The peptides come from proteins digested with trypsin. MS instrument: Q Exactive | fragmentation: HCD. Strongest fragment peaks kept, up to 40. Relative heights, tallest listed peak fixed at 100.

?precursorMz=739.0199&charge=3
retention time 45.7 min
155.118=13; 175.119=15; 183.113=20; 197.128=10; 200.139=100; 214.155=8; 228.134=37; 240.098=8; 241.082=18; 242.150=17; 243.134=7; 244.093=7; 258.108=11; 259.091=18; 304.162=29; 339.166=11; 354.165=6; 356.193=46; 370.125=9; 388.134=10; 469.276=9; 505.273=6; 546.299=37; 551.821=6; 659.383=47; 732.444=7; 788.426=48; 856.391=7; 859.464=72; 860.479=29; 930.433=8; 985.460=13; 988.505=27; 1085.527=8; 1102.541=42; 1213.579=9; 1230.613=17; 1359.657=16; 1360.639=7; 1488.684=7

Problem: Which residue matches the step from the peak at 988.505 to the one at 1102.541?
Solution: The two peaks differ by 114.036; this matches asparagine (N), residue mass 114.043.

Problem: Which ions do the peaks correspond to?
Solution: {"y1": 175.119, "y2": 304.162, "y3": 546.299, "y4": 659.383, "y5": 788.426, "y6": 859.464, "y7": 988.505, "y8": 1102.541, "y9": 1230.613, "y10": 1359.657, "y11": 1488.684, "y14++": 930.433, "b2": 228.134, "b3": 356.193, "b4": 469.276, "y8-NH3": 1085.527, "y9-NH3": 1213.579, "b3-NH3": 339.166, "a2": 200.139, "int(LQ-CO)": 214.155, "int(EQ-H2O)": 240.098, "int(EE-H2O)": 241.082, "int(LQ)": 242.150, "int(LE)": 243.134, "int(NE)": 244.093, "int(EQ)": 258.108, "int(EE)": 259.091, "int(EEE-H2O)": 370.125, "int(EEE)": 388.134}

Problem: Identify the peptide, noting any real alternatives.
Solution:
* NLQLEEEEQNEAELK[+114.0429]ER (firm, 99%)

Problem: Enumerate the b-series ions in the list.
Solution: b2, b3 and b4.

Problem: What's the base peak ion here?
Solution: It is a2 at m/z 200.139: the first 2 residues (NL), charge 1+, minus CO.

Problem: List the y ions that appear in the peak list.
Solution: y1, y2, y3, y4, y5, y6, y7, y8, y9, y10, y11 and y14.

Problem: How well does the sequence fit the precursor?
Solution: m/z calculated: 739.0206. Resulting error: -1.0 ppm.